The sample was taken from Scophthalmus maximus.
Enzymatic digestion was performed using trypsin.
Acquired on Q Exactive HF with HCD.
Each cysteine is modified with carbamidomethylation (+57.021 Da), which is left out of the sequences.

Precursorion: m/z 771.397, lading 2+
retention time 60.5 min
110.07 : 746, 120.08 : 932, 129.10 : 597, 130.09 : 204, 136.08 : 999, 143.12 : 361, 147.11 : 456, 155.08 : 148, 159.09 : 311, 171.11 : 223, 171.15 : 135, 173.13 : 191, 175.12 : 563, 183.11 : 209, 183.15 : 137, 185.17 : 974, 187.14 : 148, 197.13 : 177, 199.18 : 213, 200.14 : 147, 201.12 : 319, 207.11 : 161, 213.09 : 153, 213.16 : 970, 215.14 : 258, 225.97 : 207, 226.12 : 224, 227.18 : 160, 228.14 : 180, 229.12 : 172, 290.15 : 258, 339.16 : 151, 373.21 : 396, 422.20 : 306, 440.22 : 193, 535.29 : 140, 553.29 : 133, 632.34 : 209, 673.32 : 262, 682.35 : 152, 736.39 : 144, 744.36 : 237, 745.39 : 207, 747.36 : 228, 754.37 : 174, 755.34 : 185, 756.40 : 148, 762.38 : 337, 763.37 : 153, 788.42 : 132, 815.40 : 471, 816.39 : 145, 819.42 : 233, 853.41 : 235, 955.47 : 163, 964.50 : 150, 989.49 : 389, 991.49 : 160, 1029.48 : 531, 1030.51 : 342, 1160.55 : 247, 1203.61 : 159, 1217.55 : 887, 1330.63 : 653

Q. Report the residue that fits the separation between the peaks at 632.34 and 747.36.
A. gap=115.02; residue=aspartate (D); residue mass=115.03

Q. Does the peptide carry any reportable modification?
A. Modified: yes (cyclisation to pyroglutamate on the N-terminus).

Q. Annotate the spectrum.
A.
175.12 → y(1)
183.11 → a(2)
339.16 → b(3)
422.20 → b(4)-H2O
440.22 → b(4)
535.29 → b(5)-H2O
553.29 → b(5)
632.34 → y(5)
682.35 → b(6)
747.36 → y(6)
762.38 → precursor-H2O 2+
989.49 → y(8)
1203.61 → y(10)

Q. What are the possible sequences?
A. (-17.03)-QVQTLEIDLESQR
Confidence: firm